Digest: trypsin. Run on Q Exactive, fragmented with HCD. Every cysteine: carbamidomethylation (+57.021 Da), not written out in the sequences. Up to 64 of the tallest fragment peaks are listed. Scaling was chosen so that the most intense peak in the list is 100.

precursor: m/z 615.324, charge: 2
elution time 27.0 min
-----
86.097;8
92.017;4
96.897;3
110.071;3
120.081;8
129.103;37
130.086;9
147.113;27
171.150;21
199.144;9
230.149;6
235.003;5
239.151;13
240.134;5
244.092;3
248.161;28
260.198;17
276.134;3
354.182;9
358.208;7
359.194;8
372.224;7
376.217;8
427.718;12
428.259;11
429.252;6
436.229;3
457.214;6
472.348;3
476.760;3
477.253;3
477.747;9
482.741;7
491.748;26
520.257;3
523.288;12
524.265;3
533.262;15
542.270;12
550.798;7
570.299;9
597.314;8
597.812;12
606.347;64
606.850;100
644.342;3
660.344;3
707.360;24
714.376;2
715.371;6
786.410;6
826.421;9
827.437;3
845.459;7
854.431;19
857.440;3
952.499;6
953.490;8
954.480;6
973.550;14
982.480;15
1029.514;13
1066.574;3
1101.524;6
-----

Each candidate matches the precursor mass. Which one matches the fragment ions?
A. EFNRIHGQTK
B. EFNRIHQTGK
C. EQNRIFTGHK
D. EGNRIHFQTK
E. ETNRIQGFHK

Option D: EGNRIHFQTK. Tally of matched b and y ions: 11 for A, 5 for B, 3 for C, 15 for D and 3 for E.

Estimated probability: 0.99
Fragment assignments: y1-H2O 129.103 | y2 248.161 | y1 147.113 | b8++ 491.748 | b6 707.360 | b7 854.431 | b8 982.480 | b9-H2O++ 533.262 | b9++ 542.270 | b7++ 427.718 | y4 523.288 | b6++ 354.182 | b5 570.299 | y1-NH3 130.086 | immonium F 120.081 | immonium L/I 86.097 | y3 376.217 | y3-NH3 359.194 | y3-H2O 358.208 | y9++ 550.798 | b8-H2O++ 482.741 | b4 457.214 | y2-H2O 230.149 | y5 660.344 | immonium H 110.071